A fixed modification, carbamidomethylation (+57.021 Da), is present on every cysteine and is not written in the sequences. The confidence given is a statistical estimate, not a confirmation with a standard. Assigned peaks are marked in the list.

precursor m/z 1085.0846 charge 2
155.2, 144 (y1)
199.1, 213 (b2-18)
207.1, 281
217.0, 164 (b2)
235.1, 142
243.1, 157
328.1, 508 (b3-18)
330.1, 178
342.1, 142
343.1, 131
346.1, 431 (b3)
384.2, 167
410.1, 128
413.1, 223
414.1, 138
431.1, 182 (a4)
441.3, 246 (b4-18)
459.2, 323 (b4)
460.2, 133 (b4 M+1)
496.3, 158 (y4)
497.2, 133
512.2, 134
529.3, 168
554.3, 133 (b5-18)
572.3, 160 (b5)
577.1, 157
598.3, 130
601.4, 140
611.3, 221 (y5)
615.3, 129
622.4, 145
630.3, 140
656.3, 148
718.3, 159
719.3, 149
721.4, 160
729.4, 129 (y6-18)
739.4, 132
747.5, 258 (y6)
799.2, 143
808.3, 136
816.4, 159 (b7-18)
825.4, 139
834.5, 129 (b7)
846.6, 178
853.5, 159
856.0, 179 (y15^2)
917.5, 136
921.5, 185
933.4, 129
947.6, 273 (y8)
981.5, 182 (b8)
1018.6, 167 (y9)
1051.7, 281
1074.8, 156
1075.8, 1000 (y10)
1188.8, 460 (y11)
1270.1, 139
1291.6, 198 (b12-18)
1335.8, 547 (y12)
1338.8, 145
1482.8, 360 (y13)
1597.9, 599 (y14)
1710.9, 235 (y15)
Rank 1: ESEIIDFFLGASLK(+8)DEVLK(+8) - 99%
Mods: a heavy SILAC label on K14 and a heavy SILAC label on K19
Theoretical neutral mass: 2168.1587 Da
Mass error: -1.9 ppm
Explained intensity: 58%
Bond coverage: 14 of 18
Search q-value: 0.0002
Species: Homo sapiens
Measured neutral mass: 2168.155 Da
Order not shown by the fragments: E1-S2, S12-L13, E16-L18

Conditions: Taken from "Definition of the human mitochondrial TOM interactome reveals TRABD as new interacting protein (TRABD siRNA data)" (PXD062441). The sample was prepared from Homo sapiens. Experimental condition: strain: HEK293 Flp-In T-REx; material: whole cell lysate; medium: SILAC DMEM high glucose with 10% dialyzed FBS; time: 72 h after siRNA transfection; silac mix: TRABD siRNA versus non-targeting siRNA. The digest was prepared with trypsin. Fragmentation was carried out by HCD, with Orbitrap Ascend as the instrument. The fragment scans are low resolution (about ±0.5 m/z).